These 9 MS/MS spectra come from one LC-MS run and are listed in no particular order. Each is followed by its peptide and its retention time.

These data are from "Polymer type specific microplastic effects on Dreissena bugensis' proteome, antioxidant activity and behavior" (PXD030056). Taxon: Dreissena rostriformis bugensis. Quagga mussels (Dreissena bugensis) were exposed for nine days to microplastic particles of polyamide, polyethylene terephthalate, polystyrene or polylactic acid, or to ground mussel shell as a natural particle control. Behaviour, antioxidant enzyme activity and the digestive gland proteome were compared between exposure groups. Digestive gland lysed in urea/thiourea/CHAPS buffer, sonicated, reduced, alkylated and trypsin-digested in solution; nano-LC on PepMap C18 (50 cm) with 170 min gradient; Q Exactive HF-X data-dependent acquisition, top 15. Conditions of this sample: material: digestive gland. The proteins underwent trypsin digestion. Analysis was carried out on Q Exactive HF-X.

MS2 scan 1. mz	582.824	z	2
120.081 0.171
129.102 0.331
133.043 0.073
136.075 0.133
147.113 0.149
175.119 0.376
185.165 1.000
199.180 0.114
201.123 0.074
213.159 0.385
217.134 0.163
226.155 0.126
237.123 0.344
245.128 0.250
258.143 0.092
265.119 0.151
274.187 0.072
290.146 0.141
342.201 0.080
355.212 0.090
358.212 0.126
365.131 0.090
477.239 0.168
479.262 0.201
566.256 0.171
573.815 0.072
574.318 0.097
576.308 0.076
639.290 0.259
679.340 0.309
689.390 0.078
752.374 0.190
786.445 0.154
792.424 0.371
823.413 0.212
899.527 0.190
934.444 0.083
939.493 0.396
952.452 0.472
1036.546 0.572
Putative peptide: KPFIIFEDR
Estimated probability: 99%
Assignments: y1 = 175.119; y2 = 290.146; y4 = 566.256; y5 = 679.340; y6 = 792.424; y7 = 939.493; y8 = 1036.546; b2 = 226.155; b3-H2O = 355.212; precursor-H2O++ = 573.815; PFI internal = 358.212; immonium F = 120.081; precursor-H2O++ M+1 = 574.318
Recorded at 81.2 min

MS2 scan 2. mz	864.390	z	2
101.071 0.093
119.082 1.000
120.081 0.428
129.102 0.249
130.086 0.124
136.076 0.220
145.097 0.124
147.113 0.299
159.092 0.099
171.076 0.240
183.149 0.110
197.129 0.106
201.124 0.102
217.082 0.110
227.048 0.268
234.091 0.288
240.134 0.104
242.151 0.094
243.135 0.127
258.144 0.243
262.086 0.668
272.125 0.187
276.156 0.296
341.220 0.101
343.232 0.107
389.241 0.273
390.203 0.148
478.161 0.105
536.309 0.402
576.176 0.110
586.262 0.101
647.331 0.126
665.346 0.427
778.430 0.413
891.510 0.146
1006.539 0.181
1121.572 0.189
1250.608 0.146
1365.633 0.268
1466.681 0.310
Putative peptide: TC(cam)TDEDDIIEFIEK
Estimated probability: 99%
Assignments: y1 = 147.113; y2 = 276.156; y3 = 389.241; y4 = 536.309; y5 = 665.346; y6 = 778.430; y7 = 891.510; y8 = 1006.539; y9 = 1121.572; y10 = 1250.608; y11 = 1365.633; y12 = 1466.681; b2 = 262.086; b4 = 478.161; y1-H2O = 129.102; y1-NH3 = 130.086; y2-H2O = 258.144; y5-H2O = 647.331; a2 = 234.091; TD internal = 217.082; IE internal = 243.135; IEF internal = 390.203; immonium F = 120.081
Recorded at 130.8 min

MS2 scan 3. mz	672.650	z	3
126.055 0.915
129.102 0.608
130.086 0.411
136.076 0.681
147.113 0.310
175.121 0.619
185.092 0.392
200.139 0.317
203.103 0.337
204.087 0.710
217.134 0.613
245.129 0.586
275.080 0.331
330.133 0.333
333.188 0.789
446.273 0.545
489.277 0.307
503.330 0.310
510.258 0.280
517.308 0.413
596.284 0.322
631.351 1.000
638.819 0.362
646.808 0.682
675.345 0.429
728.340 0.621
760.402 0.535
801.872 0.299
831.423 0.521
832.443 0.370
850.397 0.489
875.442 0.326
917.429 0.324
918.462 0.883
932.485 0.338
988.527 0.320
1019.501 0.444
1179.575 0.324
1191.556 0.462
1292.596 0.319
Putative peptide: TTNPFYTGDSGQEDKLSR
Estimated probability: 99%
Assignments: y1 = 175.121; y4 = 503.330; y8 = 932.485; y9 = 1019.501; y9++ = 510.258; y11 = 1191.556; y11++ = 596.284; y12 = 1292.596; y12++ = 646.808; y13++ = 728.340; y14++ = 801.872; y15++ = 850.397; b2 = 203.103; y2-NH3 = 245.129; b2-H2O = 185.092; immonium Y = 136.076
Recorded at 68.5 min

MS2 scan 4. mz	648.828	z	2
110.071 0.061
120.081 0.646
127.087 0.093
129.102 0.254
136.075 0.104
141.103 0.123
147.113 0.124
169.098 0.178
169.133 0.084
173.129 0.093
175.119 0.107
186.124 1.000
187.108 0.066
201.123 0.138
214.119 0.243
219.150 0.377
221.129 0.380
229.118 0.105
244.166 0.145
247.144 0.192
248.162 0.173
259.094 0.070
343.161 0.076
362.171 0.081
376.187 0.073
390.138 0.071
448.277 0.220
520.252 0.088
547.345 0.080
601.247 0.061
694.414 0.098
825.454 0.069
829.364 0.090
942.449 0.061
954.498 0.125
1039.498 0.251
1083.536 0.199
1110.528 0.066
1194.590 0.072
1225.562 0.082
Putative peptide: NVEEMFVSITK
Estimated probability: 99%
Assignments: y1 = 147.113; y2 = 248.162; y4 = 448.277; y5 = 547.345; y6 = 694.414; y7 = 825.454; y8 = 954.498; y9 = 1083.536; b2 = 214.119; b3 = 343.161; y1-H2O = 129.102; a2 = 186.124; VS-H2O internal = 169.098; SI-CO internal = 173.129; VS internal = 187.108; SI internal = 201.123; FV-CO internal = 219.150; VE internal = 229.118; FV internal = 247.144; EE internal = 259.094; immonium F = 120.081
Recorded at 111.8 min

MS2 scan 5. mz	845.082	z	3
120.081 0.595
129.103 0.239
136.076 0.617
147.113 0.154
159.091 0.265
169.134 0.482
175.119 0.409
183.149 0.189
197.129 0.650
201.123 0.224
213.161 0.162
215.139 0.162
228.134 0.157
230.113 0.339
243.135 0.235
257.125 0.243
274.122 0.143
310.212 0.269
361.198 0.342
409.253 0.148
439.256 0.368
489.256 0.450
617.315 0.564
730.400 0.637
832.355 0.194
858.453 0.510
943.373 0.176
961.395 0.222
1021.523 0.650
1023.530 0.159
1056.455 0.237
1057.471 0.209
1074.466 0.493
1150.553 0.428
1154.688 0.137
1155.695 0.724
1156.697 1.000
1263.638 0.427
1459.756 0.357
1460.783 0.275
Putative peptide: QFGPTDGEEIPVLEYQLQQWR
Estimated probability: 99%
Assignments: y1 = 175.119; y2 = 361.198; y3 = 489.256; y4 = 617.315; y5 = 730.400; y6 = 858.453; y7 = 1021.523; y8 = 1150.553; y9 = 1263.638; y11 = 1459.756; b8 = 832.355; b9 = 961.395; b10 = 1074.466; b9-H2O = 943.373; b10-H2O = 1056.455; PV-CO internal = 169.134; PV internal = 197.129; VL internal = 213.161; EI-CO internal = 215.139; EI internal = 243.135; QQ internal = 257.125; IPV internal = 310.212; EIPV internal = 439.256; immonium F = 120.081; immonium Y = 136.076; immonium W = 159.091
Recorded at 157.3 min

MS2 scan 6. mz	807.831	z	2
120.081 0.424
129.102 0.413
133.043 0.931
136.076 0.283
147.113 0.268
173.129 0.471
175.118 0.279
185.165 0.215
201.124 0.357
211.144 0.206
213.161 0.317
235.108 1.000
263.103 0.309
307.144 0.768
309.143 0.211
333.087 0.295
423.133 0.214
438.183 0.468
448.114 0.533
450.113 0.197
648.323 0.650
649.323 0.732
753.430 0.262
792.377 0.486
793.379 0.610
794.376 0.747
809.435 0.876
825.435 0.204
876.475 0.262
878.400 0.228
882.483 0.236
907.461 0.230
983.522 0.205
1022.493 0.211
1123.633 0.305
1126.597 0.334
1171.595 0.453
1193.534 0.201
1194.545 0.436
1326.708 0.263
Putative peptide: DFC(cam)GDDIGSPLMC(cam)K
Estimated probability: 99%
Assignments: y1 = 147.113; y2 = 307.144; y3 = 438.183; y5 = 648.323; y7 = 792.377; b2 = 263.103; b3 = 423.133; y1-H2O = 129.102; a2 = 235.108; C(cam)GD internal = 333.087; C(cam)GDD internal = 448.114; immonium F = 120.081; immonium C(cam) = 133.043
Recorded at 103.1 min

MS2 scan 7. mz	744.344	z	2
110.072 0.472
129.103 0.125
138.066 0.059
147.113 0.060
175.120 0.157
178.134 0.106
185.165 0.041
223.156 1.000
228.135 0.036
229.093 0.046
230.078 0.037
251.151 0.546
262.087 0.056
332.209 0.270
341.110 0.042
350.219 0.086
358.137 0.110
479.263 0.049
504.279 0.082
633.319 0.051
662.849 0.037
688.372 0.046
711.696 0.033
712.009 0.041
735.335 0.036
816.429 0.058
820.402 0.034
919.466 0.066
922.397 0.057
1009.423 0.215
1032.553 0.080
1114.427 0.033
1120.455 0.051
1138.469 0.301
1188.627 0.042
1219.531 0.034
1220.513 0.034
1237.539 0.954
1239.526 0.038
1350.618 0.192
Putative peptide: HIVESC(cam)EESLER
Estimated probability: 99%
Assignments: y1 = 175.120; y4 = 504.279; y5 = 633.319; y7 = 922.397; y8 = 1009.423; y9 = 1138.469; y10 = 1237.539; y11 = 1350.618; b2 = 251.151; b3 = 350.219; b4 = 479.263; y9-H2O = 1120.455; y10-H2O = 1219.531; y10-NH3 = 1220.513; b3-H2O = 332.209; a2 = 223.156; precursor-H2O++ = 735.335; immonium H = 110.072
Recorded at 45.8 min

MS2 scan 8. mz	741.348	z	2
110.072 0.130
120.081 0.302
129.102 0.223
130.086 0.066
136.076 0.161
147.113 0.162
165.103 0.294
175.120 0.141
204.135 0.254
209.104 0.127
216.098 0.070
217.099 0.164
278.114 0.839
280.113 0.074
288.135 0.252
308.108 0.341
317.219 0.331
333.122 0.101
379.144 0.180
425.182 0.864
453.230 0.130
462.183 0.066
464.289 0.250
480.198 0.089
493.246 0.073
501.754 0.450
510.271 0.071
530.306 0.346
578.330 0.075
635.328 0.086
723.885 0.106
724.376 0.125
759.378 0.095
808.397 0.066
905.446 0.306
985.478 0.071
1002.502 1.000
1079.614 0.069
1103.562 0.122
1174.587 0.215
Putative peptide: FC(cam)ATPPYDGNLAR
Estimated probability: 99%
Assignments: y1 = 175.120; y5 = 530.306; y7 = 808.397; y8 = 905.446; y8++ = 453.230; y9 = 1002.502; y9++ = 501.754; y11 = 1174.587; b2 = 308.108; b3 = 379.144; y9-NH3 = 985.478; y9-NH3++ = 493.246; b4-H2O = 462.183; a2 = 280.113; C(cam)AT internal = 333.122; immonium F = 120.081; immonium Y = 136.076
Recorded at 79.6 min

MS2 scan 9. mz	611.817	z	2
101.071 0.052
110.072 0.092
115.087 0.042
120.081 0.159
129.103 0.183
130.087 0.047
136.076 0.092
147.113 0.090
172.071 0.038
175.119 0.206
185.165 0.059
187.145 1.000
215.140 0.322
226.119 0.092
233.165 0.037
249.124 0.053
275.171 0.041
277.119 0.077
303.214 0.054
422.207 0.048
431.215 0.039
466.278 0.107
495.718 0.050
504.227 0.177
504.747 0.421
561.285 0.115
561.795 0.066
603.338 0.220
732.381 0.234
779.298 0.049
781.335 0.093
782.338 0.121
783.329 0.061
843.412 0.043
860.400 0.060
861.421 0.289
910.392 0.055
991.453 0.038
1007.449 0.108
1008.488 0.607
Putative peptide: TLFEEHYKR
Estimated probability: 99%
Assignments: y1 = 175.119; y2 = 303.214; y3 = 466.278; y4 = 603.338; y5 = 732.381; y6 = 861.421; y6++ = 431.215; y7 = 1008.488; y7++ = 504.747; b2 = 215.140; y6-H2O = 843.412; y6-H2O++ = 422.207; a2 = 187.145; FE-CO internal = 249.124; FE internal = 277.119; immonium H = 110.072; immonium F = 120.081; immonium Y = 136.076
Recorded at 41.1 min